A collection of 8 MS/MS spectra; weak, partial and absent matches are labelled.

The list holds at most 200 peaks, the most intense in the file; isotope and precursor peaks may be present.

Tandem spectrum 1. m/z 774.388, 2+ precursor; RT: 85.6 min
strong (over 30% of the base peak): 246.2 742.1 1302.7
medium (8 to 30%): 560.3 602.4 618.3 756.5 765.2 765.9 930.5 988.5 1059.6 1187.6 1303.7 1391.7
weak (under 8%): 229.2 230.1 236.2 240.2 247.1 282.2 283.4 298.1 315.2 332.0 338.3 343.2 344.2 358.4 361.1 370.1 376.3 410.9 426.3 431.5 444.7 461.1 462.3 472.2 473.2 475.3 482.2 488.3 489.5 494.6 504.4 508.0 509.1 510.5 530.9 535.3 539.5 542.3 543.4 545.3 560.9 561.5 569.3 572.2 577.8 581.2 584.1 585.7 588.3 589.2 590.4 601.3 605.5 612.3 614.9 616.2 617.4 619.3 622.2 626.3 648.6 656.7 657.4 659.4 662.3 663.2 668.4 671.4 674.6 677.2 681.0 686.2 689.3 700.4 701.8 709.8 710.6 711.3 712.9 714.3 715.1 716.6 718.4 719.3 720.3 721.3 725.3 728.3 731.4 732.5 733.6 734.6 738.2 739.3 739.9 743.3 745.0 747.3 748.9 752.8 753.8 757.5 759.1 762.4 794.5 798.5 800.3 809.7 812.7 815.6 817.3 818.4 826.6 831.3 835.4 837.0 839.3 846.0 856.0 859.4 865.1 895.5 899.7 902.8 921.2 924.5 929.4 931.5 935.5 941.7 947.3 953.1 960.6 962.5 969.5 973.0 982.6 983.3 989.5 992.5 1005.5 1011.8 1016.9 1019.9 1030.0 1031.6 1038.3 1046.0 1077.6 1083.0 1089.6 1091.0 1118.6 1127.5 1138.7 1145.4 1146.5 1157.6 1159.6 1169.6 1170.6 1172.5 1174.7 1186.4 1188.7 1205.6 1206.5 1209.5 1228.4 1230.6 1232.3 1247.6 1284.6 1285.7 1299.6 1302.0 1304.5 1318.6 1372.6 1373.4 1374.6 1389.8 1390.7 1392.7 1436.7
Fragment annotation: 246.2 -> y2 +AR | 560.3 -> y5 +AQN(+0.98) | 689.3 -> y6 +E | 817.3 -> y7 +Q | 930.5 -> y8 +L | 618.3 -> b3 +(+229.16)-MQE | 731.4 -> b4 +L | 859.4 -> b5 +Q | 988.5 -> b6 +E | 1302.7 -> b9 +AQN(+0.98) | 229.2 -> y2-NH3 | 343.2 -> y3-H2O | 1284.6 -> b9-H2O | 1059.6 -> y9 or b7 | 1187.6 -> y10 or b8 | 765.2 -> precursor-H2O(2+) | 619.3 -> b3 13C | 732.5 -> b4 13C | 818.4 -> y7 13C | 931.5 -> y8 13C | 989.5 -> b6 13C | 1285.7 -> b9-H2O 13C | 1303.7 -> b9 13C
Candidate: (+229.16)-MQELQEAQN(+0.98)AR, 90%

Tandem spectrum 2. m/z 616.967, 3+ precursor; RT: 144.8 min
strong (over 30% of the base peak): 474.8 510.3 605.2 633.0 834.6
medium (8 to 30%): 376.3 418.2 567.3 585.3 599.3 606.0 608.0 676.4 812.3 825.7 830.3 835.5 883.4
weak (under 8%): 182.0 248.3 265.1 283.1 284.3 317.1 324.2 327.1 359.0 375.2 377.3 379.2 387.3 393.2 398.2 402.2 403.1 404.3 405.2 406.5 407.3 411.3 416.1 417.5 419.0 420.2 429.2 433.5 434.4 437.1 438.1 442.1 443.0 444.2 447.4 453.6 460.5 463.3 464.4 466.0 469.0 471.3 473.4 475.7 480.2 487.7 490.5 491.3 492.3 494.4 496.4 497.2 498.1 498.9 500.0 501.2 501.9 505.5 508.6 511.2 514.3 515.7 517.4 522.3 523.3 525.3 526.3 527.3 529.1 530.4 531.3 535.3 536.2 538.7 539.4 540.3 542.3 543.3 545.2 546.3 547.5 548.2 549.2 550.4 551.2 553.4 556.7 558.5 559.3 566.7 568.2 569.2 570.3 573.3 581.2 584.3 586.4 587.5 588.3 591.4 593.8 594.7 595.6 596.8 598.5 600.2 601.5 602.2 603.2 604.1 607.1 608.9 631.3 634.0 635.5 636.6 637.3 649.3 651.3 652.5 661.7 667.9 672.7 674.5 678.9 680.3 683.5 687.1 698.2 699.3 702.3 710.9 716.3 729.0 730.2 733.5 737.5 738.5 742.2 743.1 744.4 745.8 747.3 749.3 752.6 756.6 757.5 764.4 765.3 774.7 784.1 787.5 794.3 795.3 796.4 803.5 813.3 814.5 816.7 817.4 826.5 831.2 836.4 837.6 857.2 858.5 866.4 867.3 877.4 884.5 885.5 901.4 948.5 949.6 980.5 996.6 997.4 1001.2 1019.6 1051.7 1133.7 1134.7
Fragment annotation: 182.0 -> y1 +Y | 283.1 -> y2 +T | 585.3 -> y5 +SSQ | 716.3 -> y6 +M | 830.3 -> y7 +N | 901.4 -> y8 +A | 635.5 -> b3 +(+229.16)-YIE | 764.4 -> b4 +E | 418.2 -> b5(2+) +A | 948.5 -> b6 +L | 474.8 -> b6(2+) | 1019.6 -> b7 +A | 510.3 -> b7(2+) | 633.0 -> b9(2+) +NM | 676.4 -> b10(2+) +S | 834.6 -> b13(2+) +SQT | 480.2 -> y4-H2O | 698.2 -> y6-H2O | 812.3 -> y7-H2O | 883.4 -> y8-H2O | 825.7 -> b13-H2O(2+) | 567.3 -> b8(2+) or y5-H2O | 586.4 -> y5 13C | 636.6 -> b3 13C | 765.3 -> b4 13C | 831.2 -> y7 13C | 884.5 -> y8-H2O 13C | 949.6 -> b6 13C
Candidate: (+229.16)-YIEEALANMSSQTY, 99%

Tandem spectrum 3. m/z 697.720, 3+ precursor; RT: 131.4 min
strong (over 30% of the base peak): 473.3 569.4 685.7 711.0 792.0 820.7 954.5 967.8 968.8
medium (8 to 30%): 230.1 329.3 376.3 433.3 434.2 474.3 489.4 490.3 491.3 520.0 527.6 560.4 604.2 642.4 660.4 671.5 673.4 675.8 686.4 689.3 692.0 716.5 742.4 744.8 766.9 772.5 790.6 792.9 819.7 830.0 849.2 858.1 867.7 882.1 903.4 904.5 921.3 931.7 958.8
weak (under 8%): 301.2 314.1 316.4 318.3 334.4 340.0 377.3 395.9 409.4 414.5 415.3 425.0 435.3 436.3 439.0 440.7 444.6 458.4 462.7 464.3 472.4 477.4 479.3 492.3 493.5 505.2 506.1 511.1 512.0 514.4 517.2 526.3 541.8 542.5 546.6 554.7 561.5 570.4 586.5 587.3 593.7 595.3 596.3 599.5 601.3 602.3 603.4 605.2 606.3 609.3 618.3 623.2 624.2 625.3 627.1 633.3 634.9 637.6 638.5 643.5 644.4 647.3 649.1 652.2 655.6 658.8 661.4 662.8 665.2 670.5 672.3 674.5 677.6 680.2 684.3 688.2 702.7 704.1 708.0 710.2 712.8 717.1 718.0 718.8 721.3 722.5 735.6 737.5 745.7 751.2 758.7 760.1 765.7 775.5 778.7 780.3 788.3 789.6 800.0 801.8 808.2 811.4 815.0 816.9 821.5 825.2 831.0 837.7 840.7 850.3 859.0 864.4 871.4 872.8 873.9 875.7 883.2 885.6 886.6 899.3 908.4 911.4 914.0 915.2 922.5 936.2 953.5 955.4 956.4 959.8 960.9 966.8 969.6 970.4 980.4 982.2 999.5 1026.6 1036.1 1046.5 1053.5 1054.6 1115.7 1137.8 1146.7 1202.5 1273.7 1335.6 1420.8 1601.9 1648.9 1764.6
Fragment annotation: 376.3 -> y1 +K(+229.16) | 433.3 -> y2 +G | 490.3 -> y3 +G | 660.4 -> y5 +GL | 811.4 -> y6 +E(+21.98) | 520.0 -> y8(2+) +NL | 569.4 -> y9(2+) +V | 675.8 -> y11(2+) +PD | 1420.8 -> y12 +A | 711.0 -> y12(2+) | 775.5 -> y13(2+) +E | 1648.9 -> y14 +V | 882.1 -> y15(2+) +N | 329.3 -> b1 +(+229.16)-V | 671.5 -> b4 +NVE | 742.4 -> b5 +A | 954.5 -> b7 +PD | 527.6 -> b8(2+) +V | 716.5 -> b11(2+) +NLE(+21.98) | 744.8 -> b12(2+) +G | 1601.9 -> b13 +L | 830.0 -> b14(2+) +G | 473.3 -> y3-NH3 | 642.4 -> y5-H2O | 560.4 -> y9-H2O(2+) | 514.4 -> a3 | 692.0 -> precursor-H2O(3+) | 377.3 -> y1 13C | 474.3 -> y3-NH3 13C | 661.4 -> y5 13C | 955.4 -> b7 13C
Candidate: (+229.16)-VNVEAPDVNLEGLGGK(+229.16) and a sodium ion in place of a proton (+21.982 Da), position not fixed by the fragments, 90%

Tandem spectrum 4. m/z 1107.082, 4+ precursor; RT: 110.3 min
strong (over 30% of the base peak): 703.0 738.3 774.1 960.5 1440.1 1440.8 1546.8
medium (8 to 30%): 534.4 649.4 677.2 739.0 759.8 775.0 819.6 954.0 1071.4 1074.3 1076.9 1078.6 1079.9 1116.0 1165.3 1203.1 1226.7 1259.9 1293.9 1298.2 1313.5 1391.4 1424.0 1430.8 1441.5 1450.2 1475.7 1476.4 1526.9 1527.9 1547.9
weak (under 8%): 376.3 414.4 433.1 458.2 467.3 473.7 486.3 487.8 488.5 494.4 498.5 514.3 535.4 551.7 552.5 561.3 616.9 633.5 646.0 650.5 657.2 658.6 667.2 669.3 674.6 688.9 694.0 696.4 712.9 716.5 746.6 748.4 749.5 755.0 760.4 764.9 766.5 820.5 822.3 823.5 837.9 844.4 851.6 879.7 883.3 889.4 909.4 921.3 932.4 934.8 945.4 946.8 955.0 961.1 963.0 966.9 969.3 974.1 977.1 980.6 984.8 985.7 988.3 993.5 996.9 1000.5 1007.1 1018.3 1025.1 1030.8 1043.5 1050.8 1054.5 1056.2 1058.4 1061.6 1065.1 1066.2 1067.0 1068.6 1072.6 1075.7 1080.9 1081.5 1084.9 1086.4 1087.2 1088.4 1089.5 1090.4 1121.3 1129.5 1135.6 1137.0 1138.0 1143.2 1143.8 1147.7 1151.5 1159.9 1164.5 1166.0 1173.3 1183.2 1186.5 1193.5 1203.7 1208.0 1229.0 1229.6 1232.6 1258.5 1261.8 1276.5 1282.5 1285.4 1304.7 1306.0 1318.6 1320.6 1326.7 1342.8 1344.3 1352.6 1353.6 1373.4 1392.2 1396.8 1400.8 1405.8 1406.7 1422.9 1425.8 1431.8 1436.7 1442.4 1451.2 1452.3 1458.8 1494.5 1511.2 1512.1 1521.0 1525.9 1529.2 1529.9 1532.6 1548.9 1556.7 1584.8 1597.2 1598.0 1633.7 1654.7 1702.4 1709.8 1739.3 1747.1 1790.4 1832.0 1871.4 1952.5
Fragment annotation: 376.3 -> y1 +K(+229.16) | 534.4 -> y3 +TG | 649.4 -> y4 +D | 748.4 -> y5 +V | 819.6 -> y6 +A | 1061.6 -> y8 +EL | 1261.8 -> y10 +AE | 1526.9 -> y13 +PPA | 1071.4 -> y16(2+) +EQK(+229.16) | 1391.4 -> y22(2+) | 1440.1 -> y23(2+) +P | 960.5 -> y23(3+) | 1232.6 -> b6 | 703.0 -> b8(2+) +TA | 1475.7 -> b9 +A | 738.3 -> b9(2+) | 774.1 -> b10(2+) +A | 1450.2 -> b20(2+) | 1165.3 -> b26(3+) | 1226.7 -> b28(3+) +LA | 1430.8 -> y23-H2O(2+) | 1440.8 -> b20-H2O(2+) | 1546.8 -> b10 or b22(2+) | 535.4 -> y3 13C | 650.5 -> y4 13C | 749.5 -> y5 13C | 820.5 -> y6 13C | 1527.9 -> y13 13C
Candidate: (+229.16)-EEK(+229.16)EEETAAAPPVEEGEEQK(+229.16)PPAAEELAVDTGK(+229.16) via the M+1 peak, 95%

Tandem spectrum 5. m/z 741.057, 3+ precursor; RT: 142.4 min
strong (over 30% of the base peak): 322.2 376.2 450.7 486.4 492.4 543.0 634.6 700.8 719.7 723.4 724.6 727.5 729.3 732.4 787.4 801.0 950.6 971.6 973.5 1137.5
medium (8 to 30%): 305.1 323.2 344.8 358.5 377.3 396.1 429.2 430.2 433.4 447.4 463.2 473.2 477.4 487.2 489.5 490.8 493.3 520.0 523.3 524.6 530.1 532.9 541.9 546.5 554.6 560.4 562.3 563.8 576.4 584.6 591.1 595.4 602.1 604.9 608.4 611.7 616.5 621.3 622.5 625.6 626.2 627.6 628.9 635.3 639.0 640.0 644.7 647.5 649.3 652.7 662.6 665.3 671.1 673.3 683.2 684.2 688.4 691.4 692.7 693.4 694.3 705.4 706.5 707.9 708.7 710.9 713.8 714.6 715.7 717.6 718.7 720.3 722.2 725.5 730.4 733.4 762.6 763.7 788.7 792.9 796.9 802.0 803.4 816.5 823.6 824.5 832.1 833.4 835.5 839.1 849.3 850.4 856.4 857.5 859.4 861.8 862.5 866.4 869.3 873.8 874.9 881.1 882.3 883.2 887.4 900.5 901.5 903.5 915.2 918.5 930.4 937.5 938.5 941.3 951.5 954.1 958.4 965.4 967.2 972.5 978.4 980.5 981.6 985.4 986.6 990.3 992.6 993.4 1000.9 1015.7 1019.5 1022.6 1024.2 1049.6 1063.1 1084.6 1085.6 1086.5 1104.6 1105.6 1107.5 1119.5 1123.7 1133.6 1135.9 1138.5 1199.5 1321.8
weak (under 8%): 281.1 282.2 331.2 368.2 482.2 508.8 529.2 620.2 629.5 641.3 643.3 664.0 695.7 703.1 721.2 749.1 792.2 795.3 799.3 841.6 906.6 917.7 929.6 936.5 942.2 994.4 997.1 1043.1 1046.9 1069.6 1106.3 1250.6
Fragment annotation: 322.2 -> y2 +FR | 492.4 -> y4 +GI | 621.3 -> y5 +E | 965.4 -> y8 +DQT | 1137.5 -> y10 +N(+0.98)G | 1250.6 -> y11 +L | 832.1 -> y15(2+) | 688.4 -> b4 | 787.4 -> b5 +V | 900.5 -> b6 +L | 971.6 -> b7 +A | 1084.6 -> b8 +L | 543.0 -> b8(2+) | 628.9 -> b10(2+) +N(+0.98)G | 801.0 -> b13(2+) +DQT | 950.6 -> b16(2+) +EGI | 1024.2 -> b17(2+) +F | 493.3 -> y4 13C | 901.5 -> b6 13C | 972.5 -> b7 13C | 1085.6 -> b8 13C | 1138.5 -> y10 13C
Candidate: (+229.16)-LSEEVLALN(+0.98)GDQTEGIFR, 90%

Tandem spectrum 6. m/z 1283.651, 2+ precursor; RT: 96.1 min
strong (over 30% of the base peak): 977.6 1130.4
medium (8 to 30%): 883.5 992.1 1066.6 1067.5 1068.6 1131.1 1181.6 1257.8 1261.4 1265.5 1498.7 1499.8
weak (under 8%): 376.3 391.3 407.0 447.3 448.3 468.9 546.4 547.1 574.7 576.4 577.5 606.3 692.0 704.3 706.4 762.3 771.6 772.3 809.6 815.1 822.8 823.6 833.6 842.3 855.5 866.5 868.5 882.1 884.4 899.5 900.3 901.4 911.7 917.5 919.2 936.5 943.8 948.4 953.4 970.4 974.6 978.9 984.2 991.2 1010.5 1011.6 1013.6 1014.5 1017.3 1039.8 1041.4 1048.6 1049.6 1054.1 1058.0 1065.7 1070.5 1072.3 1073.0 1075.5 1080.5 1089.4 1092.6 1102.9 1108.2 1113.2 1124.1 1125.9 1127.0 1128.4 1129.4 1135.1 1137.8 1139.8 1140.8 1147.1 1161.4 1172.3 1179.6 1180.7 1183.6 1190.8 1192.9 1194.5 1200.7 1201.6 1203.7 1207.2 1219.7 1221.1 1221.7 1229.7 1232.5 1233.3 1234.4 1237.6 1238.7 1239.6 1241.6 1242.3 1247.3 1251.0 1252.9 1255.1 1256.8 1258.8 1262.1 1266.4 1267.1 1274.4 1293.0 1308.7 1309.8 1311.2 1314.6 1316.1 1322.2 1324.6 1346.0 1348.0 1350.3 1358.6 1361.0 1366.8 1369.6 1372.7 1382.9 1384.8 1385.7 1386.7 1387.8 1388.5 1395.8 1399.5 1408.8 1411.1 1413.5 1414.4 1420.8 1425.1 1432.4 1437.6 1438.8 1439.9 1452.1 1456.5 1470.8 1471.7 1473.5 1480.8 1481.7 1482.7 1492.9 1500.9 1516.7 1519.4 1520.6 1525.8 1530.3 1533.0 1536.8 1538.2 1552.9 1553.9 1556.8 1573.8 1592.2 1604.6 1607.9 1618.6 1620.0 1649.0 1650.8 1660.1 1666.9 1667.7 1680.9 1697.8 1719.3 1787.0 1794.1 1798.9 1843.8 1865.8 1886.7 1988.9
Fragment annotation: 376.3 -> y1 +K(+229.16) | 447.3 -> y2 +A | 576.4 -> y3 +E | 868.5 -> y5 +YE | 1066.6 -> y7 +PT | 1179.6 -> y8 +L | 1308.7 -> y9 +E | 1666.9 -> y12 +NN(+0.98)E | 899.5 -> b6 | 1013.6 -> b7 +N | 1257.8 -> b9 +N(+0.98)E | 1386.7 -> b10 +E | 1499.8 -> b11 +L | 1697.8 -> b13 +PT | 1048.6 -> y7-H2O | 1049.6 -> y7-NH3 | 1420.8 -> y10-NH3 | 1239.6 -> b9-H2O | 1481.7 -> b11-H2O | 1258.8 -> b9 13C | 1309.8 -> y9 13C | 1387.8 -> b10 13C | 1500.9 -> b11 13C | 1667.7 -> y12 13C
Candidate: (+229.16)-STQPQQNN(+0.98)EELPTYEEAK(+229.16) via the M+1 peak, 50%; alternatively (+229.16)-STQPQQNNEELPTYEEAK(+229.16) via the M+2 peak, 20%; alternatively (+229.16)-STQPQQN(+0.98)NEELPTYEEAK(+229.16) via the M+1 peak, 15%; alternatively something else, 15%
The extra dalton could be deamidation or an isotope peak.

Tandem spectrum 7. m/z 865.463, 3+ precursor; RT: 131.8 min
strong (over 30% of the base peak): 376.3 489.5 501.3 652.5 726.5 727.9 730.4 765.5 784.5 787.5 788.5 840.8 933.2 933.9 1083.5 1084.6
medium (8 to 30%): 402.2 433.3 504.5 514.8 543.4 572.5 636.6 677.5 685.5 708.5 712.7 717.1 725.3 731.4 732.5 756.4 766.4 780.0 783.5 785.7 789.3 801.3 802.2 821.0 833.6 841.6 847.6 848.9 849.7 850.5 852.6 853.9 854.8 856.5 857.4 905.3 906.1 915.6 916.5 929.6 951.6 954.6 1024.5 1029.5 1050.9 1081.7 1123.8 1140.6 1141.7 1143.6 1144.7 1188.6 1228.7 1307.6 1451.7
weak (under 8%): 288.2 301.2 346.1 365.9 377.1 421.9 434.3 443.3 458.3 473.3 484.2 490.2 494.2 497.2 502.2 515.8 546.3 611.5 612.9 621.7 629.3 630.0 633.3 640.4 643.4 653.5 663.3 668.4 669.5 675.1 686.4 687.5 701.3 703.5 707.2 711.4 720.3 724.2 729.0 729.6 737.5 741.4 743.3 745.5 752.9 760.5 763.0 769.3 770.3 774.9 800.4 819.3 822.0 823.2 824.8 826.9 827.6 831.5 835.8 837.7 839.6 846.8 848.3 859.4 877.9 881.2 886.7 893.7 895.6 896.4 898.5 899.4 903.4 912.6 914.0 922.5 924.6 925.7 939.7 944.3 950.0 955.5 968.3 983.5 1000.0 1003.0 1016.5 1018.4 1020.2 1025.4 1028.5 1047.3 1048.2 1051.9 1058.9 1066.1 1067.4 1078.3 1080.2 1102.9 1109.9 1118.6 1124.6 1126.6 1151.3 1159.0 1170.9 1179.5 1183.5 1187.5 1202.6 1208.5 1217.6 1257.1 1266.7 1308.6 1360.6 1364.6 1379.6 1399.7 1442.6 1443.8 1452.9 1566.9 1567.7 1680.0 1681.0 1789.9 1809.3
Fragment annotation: 376.3 -> y1 +K(+229.16) | 633.3 -> y3 +E(+57.02)A | 730.4 -> y4 +P | 787.5 -> y5 +G | 915.6 -> y6 +Q | 1028.5 -> y7 +L | 514.8 -> y7(2+) | 1143.6 -> y8 +D | 572.5 -> y8(2+) | 727.9 -> y11(2+) +PDV | 821.0 -> y13(2+) +EG | 906.1 -> y15(2+) +GL | 402.2 -> b2 +(+229.16)-GD | 501.3 -> b3 +V | 685.5 -> b5 +PS | 784.5 -> b6 +V | 954.6 -> b8 +GL | 1083.5 -> b9 +E | 1140.6 -> b10 +G | 1451.7 -> b13 +PDV | 726.5 -> b13(2+) | 1566.9 -> b14 +D | 840.8 -> b15(2+) +L | 933.2 -> b17(2+) +QG | 473.3 -> a3 | 756.4 -> y12(2+) or a6 | 502.2 -> b3 13C | 686.4 -> b5 13C | 731.4 -> y4 13C | 788.5 -> y5 13C | 916.5 -> y6 13C | 1084.6 -> b9 13C | 1144.7 -> y8 13C | 1452.9 -> b13 13C | 1567.7 -> b14 13C
Candidate: (+229.16)-GDVPSVGLEGPDVDLQGPE(+57.02)AK(+229.16), 70%; alternatively something else, 30%

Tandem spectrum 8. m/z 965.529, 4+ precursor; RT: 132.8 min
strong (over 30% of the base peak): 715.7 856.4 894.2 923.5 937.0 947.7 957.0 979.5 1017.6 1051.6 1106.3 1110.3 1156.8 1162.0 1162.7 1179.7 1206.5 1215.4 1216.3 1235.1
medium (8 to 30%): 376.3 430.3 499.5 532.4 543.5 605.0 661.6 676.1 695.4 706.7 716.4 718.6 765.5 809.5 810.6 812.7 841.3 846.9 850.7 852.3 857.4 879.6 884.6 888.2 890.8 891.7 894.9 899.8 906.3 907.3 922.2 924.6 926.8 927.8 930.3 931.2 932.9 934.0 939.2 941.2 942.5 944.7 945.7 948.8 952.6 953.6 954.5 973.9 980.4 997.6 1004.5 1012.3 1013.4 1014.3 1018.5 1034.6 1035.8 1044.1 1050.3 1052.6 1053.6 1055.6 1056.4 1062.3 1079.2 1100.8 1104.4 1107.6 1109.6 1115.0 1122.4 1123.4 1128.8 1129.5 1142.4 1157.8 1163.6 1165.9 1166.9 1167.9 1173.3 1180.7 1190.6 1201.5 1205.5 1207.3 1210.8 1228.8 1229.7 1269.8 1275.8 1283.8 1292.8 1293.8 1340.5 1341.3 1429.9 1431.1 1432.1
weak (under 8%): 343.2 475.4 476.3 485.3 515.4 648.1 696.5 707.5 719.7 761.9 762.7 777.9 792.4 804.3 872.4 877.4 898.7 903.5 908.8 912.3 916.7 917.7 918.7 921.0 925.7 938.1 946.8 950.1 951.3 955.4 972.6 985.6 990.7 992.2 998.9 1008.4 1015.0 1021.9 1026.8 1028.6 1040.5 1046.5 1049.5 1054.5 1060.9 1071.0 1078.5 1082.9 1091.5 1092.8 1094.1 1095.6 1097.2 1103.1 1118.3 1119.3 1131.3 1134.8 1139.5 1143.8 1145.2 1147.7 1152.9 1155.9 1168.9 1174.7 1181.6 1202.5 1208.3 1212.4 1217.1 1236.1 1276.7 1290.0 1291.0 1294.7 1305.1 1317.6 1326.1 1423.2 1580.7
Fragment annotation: 376.3 -> y1 +K(+229.16) | 475.4 -> y2 +V | 532.4 -> y3 +G | 695.4 -> y4 +Y | 809.5 -> y5 +N | 923.5 -> y6 +N | 1051.6 -> y7 +Q | 1179.7 -> y8 +Q | 1292.8 -> y9 +L | 1429.9 -> y10 +H | 715.7 -> y10(2+) | 1106.3 -> y26(3+) | 343.2 -> b1 +(+229.16)-L | 430.3 -> b2 +S | 543.5 -> b3 +I | 997.6 -> b5 +PK(+229.16) | 499.5 -> b5(2+) | 605.0 -> b7(2+) +PN | 661.6 -> b8(2+) +L | 718.6 -> b9(2+) +N | 812.7 -> b11(2+) +ST | 890.8 -> b13(2+) +GV | 947.7 -> b14(2+) +N | 1122.4 -> b17(2+) +MMS | 1165.9 -> b18(2+) +S | 1215.4 -> b19(2+) +V | 1283.8 -> b20(2+) +H | 856.4 -> b20(3+) | 1340.5 -> b21(2+) +L | 894.2 -> b21(3+) | 979.5 -> b23(3+) +QQ | 1017.6 -> b24(3+) +N | 1162.0 -> b28(3+) | 1156.8 -> b18-H2O(2+) | 696.5 -> y4 13C | 810.6 -> y5 13C | 924.6 -> y6 13C | 1052.6 -> y7 13C | 1180.7 -> y8 13C | 1293.8 -> y9 13C | 1431.1 -> y10 13C
Candidate: (+229.16)-LSIPK(+229.16)PNLNSTGVNMMSSVHLQQNNYGVK(+229.16) via the M+1 peak, 45%; alternatively (+229.16)-LSIPK(+229.16)PNLNSTGVN(+0.98)MMSSVHLQQNNYGVK(+229.16), 15%; alternatively (+229.16)-LSIPK(+229.16)PNLN(+0.98)STGVNMMSSVHLQQNNYGVK(+229.16), 15%; alternatively (+229.16)-LSIPK(+229.16)PN(+0.98)LNSTGVNMMSSVHLQQNNYGVK(+229.16), 5%; alternatively something else, 20%

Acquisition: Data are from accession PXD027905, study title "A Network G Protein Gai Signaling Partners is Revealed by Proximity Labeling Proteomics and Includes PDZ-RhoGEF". Origin (species): Homo sapiens. The protein sample was treated with trypsin for digestion. Spectra were recorded on Orbitrap Fusion using CID fragmentation. Fragment tolerance: 0.5 m/z.